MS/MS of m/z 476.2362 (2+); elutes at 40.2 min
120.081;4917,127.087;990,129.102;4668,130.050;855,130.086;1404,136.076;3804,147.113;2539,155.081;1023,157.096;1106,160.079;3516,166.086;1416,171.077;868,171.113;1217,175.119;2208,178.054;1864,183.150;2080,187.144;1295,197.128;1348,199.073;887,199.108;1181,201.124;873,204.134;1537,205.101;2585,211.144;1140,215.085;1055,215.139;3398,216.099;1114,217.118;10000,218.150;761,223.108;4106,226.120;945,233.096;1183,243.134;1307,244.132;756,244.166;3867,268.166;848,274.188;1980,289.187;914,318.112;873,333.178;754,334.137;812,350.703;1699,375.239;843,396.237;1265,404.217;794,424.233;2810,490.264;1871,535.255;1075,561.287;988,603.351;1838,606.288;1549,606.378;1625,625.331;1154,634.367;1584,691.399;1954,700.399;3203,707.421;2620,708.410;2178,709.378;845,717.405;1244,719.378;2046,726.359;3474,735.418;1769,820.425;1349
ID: MTLAMDAAK (almost certain, 99%)
Modifications: none | Monoisotopic mass: 950.4565 Da | Precursor mass error: +1.4 ppm | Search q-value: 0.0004 | Stretches of unproven order: none
Ions assigned: y1+ (147.113), y2+ (218.150), y3+ (289.187), y4+ (404.217), y5+ (535.255), y6+ (606.288), y7+ (719.378), y8+ (820.425), b2+ (233.096), y1-H2O+ (129.102), y1-NH3+ (130.086), y2-NH3+ (201.124), b2-H2O+ (215.085), a2+ (205.101)

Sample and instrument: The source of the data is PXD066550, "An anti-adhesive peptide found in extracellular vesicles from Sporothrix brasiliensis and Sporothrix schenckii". The sample analysed here came from Sporothrix sp. Digestion was done with trypsin. Which instrument and fragmentation? Orbitrap Exploris 480 and HCD.